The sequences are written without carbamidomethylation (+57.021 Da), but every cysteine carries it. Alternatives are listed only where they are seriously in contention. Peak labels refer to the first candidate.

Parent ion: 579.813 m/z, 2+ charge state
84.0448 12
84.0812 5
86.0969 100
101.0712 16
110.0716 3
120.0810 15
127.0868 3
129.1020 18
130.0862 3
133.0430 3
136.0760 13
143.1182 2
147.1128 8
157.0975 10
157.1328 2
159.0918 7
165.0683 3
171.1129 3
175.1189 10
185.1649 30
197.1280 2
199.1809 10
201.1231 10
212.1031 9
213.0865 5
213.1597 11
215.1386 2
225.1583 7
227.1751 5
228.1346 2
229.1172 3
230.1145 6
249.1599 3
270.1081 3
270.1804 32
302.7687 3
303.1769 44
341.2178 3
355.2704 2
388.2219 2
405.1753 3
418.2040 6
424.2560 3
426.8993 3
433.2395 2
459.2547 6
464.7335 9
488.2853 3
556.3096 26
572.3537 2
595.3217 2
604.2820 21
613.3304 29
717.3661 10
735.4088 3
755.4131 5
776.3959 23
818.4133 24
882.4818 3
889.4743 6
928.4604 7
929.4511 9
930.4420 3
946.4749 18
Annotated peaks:
y1 +R 175.1189
y2 +Q 303.1769
y3 +D 418.2040
y4 +W 604.2820
y5 +I 717.3661
y6 +T 818.4133
y7 +Q 946.4749
b2 +IV 213.1597
b3 +Q 341.2178
y7-H2O 928.4604
y7-NH3 929.4511
y7-H2O++ 464.7335
b4-H2O 424.2560
a2 185.1649
int(TI-H2O) 197.1280
int(QT-H2O) 212.1031
int(TI) 215.1386
int(VQ) 228.1346
int(QT) 230.1145
Imm-Q-NH3 84.0448
Imm-L/I 86.0969
Imm-Q 101.0712
Imm-W 159.0918
Candidate: IVQTIWDQR, probability 90%
Chemical formula: C52H83N15O15; Theoretical neutral mass: 1157.6193 Da; Matched intensity: 55%; Bonds covered: 7 of 8; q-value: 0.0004

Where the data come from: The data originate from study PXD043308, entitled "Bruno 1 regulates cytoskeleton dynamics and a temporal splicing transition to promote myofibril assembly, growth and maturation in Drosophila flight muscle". Sample species: Drosophila melanogaster. Sample details: material: flight muscle. Protease: trypsin. Data were collected with HCD fragmentation on Q Exactive HF.